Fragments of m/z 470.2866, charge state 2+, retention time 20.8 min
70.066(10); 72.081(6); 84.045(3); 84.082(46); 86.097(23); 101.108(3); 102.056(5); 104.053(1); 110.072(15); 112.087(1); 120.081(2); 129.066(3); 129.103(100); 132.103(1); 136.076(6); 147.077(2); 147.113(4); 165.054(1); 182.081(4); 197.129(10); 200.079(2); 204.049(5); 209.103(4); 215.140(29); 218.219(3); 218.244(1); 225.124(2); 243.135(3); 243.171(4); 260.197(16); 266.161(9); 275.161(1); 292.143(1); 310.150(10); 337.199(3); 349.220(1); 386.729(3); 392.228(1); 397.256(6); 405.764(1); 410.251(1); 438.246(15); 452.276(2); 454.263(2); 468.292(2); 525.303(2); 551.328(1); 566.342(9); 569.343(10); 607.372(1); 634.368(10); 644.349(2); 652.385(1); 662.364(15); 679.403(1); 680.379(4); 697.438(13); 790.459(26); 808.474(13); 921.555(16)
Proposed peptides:
1) EIKTAHKL: confident
Matched intensity: 56%
Cleavages seen: 7 of 7
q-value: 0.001
From protein: DENN domain-containing protein 4C (DENND4C, Q5VZ89)
Position in protein: 752-759
Order taken from the database: none
Peak assignments:
| m/z | ion |
|---|---|
| 84.05 | immonium E-H2O |
| 84.08 | immonium K-NH3 |
| 86.10 | immonium L/I |
| 101.11 | immonium K |
| 102.06 | a(1) |
| 110.07 | immonium H |
| 132.10 | y(1) |
| 215.14 | a(2) |
| 225.12 | b(2)-H2O |
| 243.14 | b(2) |
| 243.17 | y(2)-NH3 |
| 260.20 | y(2) |
| 292.14 | int TAH-H2O |
| 310.15 | int TAH |
| 337.20 | int AHK |
| 349.22 | y(6) 2+ |
| 397.26 | y(3) |
| 405.76 | y(7) 2+ |
| 438.25 | int KTAH |
| 454.26 | b(4)-H2O |
| 468.29 | y(4) |
| 525.30 | b(5)-H2O |
| 551.33 | y(5)-H2O |
| 569.34 | y(5) |
| 652.39 | a(6) |
| 662.36 | b(6)-H2O |
| 680.38 | b(6) |
| 697.44 | y(6) |
| 790.46 | b(7)-H2O |
| 808.47 | b(7) |

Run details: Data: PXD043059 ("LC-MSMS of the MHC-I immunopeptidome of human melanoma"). The sample comes from Homo sapiens. Conditions of this sample: extract: MHC class I immunoprecipitated peptides. Measurement was carried out with no protease digestion. Instrument = orbitrap.